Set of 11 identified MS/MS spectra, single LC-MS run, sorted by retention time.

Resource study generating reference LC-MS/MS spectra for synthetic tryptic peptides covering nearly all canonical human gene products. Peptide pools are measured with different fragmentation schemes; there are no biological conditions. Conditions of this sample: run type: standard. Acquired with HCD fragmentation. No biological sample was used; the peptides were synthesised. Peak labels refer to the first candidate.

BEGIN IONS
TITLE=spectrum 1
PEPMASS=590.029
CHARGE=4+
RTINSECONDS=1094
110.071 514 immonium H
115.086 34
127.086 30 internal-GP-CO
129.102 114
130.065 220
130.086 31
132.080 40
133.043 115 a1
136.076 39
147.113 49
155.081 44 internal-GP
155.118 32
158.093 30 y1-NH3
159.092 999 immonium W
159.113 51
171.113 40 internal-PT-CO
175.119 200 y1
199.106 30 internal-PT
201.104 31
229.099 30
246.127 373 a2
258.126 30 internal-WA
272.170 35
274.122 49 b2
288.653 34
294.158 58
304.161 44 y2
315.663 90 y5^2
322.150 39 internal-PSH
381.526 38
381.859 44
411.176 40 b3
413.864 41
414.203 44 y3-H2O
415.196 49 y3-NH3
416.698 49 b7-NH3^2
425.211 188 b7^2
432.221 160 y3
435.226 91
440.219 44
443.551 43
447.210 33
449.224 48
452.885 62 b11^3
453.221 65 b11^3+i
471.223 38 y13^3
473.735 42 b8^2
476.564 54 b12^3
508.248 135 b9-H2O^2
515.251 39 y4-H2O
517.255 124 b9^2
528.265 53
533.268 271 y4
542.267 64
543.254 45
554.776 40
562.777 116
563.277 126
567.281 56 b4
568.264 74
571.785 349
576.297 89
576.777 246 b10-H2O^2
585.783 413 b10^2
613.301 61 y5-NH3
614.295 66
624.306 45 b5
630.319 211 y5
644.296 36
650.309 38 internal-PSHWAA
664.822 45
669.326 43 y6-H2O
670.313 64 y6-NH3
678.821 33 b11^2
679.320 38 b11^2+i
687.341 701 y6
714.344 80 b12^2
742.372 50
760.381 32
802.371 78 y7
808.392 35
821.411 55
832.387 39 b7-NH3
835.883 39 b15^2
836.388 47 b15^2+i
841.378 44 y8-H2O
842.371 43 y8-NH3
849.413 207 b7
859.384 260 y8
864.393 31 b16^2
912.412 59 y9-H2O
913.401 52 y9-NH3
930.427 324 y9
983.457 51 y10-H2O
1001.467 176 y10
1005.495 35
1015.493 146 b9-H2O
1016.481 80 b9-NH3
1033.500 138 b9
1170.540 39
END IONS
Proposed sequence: C(cam)LHRGPQPSHWAAGDGPTQER
Certainty: 99%
Runners-up: -

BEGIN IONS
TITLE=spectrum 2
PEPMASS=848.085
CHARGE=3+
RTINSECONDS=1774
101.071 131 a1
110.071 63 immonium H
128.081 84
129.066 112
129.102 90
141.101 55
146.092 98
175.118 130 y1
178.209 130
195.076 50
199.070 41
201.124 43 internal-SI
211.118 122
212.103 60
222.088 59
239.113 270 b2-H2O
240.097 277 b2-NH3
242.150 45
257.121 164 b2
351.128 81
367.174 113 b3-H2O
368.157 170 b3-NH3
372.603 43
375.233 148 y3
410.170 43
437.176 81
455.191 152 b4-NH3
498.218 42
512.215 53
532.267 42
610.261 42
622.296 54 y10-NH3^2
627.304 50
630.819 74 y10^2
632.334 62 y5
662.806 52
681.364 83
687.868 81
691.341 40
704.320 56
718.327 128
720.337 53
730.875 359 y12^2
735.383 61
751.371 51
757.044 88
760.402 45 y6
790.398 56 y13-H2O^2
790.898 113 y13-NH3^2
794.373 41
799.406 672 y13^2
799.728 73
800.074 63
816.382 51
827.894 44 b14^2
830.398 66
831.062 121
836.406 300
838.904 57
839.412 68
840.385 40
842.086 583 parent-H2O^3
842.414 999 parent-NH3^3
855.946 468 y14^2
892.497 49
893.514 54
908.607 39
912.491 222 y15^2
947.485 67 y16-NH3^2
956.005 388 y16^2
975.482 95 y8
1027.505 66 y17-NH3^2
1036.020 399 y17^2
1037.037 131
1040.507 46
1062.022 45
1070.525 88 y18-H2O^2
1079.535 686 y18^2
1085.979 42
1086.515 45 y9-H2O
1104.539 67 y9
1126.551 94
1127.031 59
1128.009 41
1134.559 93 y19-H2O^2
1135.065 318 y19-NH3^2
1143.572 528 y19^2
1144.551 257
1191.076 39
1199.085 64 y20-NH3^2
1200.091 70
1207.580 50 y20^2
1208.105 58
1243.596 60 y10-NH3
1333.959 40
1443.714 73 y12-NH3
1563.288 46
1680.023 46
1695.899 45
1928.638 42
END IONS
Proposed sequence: QQQSC(cam)SIIHSLRESQQQELSR
Certainty: 99%
Runners-up: -

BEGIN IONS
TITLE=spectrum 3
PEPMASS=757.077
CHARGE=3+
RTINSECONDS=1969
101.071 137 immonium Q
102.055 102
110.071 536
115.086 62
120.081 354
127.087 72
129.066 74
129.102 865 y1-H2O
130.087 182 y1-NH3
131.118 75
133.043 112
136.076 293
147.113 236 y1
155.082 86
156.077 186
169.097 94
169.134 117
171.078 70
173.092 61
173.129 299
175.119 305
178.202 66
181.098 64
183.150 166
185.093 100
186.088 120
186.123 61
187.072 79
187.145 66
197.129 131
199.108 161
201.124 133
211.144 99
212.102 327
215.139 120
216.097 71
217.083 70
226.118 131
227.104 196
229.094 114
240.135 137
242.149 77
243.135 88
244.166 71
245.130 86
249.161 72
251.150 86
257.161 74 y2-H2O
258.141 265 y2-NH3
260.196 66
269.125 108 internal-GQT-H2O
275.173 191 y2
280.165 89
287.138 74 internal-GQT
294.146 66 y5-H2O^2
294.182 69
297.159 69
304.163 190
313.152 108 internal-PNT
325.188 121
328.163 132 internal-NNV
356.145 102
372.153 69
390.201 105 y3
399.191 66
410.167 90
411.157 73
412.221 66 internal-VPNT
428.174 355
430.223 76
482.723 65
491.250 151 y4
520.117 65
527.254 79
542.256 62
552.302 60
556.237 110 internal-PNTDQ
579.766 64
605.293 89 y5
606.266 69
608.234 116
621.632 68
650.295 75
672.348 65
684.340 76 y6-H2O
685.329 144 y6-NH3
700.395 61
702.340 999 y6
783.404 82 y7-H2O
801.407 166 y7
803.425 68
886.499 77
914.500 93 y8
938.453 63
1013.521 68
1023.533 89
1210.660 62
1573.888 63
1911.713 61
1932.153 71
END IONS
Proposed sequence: LKNNVAGQTSIQTLVPNTDQK
Certainty: 90%
Runners-up: -

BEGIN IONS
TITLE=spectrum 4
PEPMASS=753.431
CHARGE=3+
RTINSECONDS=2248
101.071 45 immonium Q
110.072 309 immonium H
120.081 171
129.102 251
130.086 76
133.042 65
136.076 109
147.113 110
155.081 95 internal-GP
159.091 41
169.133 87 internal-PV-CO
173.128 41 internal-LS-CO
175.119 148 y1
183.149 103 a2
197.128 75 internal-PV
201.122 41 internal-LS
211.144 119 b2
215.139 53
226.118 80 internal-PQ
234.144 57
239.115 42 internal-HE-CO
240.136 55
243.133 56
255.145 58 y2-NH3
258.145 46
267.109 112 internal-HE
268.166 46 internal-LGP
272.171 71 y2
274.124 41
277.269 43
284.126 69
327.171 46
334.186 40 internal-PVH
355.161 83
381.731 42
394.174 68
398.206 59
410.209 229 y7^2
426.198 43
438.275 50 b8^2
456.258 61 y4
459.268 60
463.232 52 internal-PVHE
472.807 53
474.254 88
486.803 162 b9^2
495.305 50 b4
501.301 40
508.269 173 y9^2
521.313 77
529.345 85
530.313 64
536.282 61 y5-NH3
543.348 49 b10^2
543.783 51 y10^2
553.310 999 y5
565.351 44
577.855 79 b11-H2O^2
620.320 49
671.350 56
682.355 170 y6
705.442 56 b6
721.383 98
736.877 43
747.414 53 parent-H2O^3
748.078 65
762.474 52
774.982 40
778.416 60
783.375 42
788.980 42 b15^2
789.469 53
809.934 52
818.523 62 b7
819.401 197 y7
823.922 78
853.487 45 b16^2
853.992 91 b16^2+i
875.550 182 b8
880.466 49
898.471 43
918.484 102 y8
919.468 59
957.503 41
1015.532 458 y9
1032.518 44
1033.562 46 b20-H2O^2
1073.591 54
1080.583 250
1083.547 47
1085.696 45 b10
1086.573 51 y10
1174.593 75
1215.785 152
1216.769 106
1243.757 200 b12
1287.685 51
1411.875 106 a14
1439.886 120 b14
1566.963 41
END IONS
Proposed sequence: LPQRPLLGPLSAPVHEPPSPR
Certainty: 99%
Runners-up: -

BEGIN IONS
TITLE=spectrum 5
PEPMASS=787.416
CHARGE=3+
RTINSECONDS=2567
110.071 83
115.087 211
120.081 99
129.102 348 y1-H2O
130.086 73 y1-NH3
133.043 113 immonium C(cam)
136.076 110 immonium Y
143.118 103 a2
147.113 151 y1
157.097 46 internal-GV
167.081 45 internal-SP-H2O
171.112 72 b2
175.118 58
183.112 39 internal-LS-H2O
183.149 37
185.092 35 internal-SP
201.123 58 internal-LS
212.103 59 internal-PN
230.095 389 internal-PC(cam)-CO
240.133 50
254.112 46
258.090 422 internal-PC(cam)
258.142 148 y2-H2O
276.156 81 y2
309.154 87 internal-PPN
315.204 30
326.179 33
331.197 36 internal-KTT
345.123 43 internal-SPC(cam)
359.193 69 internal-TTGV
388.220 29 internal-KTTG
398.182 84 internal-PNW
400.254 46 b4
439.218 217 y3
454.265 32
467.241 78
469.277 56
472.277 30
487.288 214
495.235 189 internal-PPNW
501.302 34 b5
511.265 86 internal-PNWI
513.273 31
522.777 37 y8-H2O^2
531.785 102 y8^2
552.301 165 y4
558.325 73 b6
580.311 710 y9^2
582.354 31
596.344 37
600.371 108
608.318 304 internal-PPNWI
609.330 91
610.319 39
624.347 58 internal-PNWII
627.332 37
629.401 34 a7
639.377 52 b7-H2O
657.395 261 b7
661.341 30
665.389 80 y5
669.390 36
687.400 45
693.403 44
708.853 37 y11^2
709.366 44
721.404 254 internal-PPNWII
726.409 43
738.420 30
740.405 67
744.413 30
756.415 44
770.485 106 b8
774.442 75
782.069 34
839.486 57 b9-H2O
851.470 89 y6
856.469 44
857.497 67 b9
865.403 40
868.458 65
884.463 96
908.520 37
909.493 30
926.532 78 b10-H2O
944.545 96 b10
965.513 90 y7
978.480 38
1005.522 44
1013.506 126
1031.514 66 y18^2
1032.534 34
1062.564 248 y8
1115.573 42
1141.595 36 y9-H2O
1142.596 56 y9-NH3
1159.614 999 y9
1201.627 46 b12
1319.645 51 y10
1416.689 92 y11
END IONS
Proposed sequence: AVKTTGVLSSPC(cam)PPNWIIYEK
Certainty: 99%
Runners-up: -

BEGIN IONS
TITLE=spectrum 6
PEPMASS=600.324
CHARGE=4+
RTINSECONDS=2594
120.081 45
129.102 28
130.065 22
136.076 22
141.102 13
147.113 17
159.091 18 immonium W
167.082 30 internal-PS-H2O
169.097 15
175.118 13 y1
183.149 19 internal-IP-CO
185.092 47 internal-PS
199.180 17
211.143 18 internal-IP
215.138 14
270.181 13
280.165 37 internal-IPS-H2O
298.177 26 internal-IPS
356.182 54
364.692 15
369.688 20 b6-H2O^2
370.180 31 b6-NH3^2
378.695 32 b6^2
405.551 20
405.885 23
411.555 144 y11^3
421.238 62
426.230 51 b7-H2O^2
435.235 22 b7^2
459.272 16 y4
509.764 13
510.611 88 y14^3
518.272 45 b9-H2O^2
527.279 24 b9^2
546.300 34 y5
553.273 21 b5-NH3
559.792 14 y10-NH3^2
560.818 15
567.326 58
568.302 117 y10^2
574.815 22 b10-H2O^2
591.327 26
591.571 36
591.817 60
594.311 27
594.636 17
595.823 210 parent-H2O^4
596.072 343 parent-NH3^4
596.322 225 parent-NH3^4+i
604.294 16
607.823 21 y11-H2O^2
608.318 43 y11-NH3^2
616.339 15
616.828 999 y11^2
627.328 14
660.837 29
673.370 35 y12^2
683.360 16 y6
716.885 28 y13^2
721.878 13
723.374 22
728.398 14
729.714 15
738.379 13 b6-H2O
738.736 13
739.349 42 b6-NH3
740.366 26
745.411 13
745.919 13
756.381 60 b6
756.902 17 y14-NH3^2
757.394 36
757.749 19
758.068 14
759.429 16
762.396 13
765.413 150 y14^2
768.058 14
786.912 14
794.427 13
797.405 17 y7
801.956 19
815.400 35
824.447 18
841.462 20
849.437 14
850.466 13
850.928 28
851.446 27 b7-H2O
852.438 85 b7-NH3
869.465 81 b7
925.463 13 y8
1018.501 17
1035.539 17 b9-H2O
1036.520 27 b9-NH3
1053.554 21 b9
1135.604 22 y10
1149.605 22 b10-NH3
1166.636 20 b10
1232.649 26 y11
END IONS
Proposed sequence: QGIDRWIPSIPPLQNHSAVNR
Certainty: 99%
Runners-up: -

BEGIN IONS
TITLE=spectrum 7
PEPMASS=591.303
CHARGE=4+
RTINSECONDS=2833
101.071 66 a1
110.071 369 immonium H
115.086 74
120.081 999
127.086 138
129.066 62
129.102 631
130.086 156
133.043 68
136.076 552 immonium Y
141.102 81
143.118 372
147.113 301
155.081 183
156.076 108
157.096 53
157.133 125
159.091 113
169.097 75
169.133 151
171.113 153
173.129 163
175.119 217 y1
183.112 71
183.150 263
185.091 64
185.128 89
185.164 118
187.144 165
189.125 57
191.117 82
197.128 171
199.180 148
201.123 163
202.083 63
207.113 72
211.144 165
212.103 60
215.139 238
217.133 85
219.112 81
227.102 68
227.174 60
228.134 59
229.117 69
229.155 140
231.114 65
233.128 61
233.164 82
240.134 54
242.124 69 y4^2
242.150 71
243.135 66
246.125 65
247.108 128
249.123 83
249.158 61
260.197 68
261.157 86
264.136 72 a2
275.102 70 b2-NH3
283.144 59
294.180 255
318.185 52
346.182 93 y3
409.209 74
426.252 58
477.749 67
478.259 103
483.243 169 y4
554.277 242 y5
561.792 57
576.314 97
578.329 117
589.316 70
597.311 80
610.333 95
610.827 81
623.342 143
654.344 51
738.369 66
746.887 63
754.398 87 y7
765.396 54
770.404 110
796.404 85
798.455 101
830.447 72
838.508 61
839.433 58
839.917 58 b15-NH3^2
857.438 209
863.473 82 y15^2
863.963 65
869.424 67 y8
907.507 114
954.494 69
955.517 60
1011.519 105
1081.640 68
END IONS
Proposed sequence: QYGSNSPYIRTLLDSIAHGNR
Certainty: 90%
Runners-up: -

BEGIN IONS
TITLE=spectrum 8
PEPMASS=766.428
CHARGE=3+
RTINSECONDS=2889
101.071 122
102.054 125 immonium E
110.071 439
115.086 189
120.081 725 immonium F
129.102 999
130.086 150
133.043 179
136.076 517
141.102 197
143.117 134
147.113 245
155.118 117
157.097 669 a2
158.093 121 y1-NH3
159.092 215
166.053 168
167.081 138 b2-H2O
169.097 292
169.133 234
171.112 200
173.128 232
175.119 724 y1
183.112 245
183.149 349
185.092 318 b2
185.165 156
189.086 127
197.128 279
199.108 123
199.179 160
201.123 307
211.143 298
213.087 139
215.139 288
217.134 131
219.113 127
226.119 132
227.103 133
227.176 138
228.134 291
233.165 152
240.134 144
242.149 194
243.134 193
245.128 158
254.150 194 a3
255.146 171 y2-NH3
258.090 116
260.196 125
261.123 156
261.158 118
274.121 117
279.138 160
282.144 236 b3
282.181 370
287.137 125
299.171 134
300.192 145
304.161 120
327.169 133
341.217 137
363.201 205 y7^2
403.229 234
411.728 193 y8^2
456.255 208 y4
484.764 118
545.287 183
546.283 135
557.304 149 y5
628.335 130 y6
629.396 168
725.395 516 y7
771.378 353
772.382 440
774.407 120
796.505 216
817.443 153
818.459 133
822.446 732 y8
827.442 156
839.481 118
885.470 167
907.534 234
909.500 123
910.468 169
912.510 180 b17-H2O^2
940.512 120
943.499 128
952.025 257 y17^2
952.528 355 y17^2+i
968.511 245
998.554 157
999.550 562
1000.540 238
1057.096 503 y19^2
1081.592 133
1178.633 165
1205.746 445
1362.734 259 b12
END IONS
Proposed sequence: SPPLPPRVFLEELPPATPSPR
Certainty: 99%
Runners-up: -
Likely interfering peptide: AGLLRVPAELPC(cam)EAVSIDLDR (3+, m/z 765.41): b3 242.15, y3 403.23, y7 817.44, b9 907.53

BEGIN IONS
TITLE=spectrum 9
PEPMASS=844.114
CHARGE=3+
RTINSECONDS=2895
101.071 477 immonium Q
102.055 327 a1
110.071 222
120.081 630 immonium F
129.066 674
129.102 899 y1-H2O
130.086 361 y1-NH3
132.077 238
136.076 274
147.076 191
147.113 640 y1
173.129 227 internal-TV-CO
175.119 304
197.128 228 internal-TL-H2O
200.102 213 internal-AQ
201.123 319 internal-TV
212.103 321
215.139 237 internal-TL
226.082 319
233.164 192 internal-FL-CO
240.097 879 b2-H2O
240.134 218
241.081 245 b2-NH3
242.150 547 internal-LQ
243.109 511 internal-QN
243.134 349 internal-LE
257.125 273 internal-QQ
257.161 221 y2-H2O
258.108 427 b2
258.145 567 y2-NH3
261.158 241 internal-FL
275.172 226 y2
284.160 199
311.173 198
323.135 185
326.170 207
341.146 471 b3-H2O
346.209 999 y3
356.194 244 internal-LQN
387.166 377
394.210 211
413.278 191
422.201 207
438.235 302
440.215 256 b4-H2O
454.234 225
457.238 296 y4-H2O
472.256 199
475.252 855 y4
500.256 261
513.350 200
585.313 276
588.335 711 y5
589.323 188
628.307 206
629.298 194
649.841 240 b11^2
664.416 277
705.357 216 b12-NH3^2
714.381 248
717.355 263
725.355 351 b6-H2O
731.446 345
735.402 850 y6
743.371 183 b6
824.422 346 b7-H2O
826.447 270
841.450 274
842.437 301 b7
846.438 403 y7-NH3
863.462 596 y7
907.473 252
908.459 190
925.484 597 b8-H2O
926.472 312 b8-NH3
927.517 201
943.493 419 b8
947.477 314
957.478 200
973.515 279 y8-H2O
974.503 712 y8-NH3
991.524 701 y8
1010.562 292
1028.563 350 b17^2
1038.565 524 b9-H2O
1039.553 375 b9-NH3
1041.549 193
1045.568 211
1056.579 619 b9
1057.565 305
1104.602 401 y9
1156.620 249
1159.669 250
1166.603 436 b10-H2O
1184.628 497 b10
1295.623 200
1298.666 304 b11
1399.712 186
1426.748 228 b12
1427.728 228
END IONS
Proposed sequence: EQTVERVTLQNQLQQFLEAQK
Certainty: 99%
Runners-up: -

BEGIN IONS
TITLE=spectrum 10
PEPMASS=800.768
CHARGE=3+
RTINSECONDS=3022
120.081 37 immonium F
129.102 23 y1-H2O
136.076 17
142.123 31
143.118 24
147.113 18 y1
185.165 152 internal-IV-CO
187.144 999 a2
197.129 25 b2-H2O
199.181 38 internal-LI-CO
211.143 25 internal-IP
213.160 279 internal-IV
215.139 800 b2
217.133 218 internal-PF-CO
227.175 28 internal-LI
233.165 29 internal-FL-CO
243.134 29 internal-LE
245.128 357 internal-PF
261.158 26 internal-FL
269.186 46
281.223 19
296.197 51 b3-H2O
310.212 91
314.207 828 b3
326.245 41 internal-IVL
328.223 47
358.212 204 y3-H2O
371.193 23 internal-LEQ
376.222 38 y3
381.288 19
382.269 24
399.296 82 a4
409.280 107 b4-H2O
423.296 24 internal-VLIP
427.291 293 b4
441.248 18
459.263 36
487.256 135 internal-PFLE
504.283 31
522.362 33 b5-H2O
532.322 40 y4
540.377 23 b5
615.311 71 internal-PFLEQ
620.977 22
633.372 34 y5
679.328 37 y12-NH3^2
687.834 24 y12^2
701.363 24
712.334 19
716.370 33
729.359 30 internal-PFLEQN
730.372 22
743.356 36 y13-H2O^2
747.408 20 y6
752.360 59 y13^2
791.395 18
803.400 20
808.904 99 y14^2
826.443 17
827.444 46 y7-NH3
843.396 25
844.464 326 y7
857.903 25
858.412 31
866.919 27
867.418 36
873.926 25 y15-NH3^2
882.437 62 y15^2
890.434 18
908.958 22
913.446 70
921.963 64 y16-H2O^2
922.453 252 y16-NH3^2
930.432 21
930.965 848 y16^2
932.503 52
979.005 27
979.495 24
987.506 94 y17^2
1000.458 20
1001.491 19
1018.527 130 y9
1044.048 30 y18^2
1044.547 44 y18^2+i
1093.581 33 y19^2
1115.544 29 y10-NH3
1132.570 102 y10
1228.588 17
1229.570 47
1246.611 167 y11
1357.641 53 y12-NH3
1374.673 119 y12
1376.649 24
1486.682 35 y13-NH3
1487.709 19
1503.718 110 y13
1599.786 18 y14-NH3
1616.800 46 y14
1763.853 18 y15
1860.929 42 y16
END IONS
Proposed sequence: TIVLIPFLEQNNSSPNTRTQK
Certainty: 99%
Runners-up: -

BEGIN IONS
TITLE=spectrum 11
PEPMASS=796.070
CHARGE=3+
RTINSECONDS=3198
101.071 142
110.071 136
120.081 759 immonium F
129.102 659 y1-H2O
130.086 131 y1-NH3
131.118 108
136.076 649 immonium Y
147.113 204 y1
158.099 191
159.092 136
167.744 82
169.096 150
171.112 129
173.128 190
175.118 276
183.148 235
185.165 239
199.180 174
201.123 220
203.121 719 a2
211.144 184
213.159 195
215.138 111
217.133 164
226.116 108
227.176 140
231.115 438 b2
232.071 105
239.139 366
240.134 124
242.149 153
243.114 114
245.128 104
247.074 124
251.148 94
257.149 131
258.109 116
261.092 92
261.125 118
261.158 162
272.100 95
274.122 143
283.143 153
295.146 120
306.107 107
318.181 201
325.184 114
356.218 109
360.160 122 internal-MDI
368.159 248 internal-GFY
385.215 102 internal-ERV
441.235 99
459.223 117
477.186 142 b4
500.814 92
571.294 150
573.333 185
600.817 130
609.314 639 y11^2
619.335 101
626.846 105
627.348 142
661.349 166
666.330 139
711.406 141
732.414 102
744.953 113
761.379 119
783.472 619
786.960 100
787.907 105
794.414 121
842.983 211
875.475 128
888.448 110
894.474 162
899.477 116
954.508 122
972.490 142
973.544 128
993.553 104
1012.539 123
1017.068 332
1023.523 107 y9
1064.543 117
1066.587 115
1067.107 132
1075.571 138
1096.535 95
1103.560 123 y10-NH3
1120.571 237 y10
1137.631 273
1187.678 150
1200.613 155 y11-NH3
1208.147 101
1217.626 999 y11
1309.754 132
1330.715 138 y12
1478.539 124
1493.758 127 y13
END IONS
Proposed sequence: MVMDIVGFYLPPNSGERVSFK
Certainty: 90%
Runners-up: -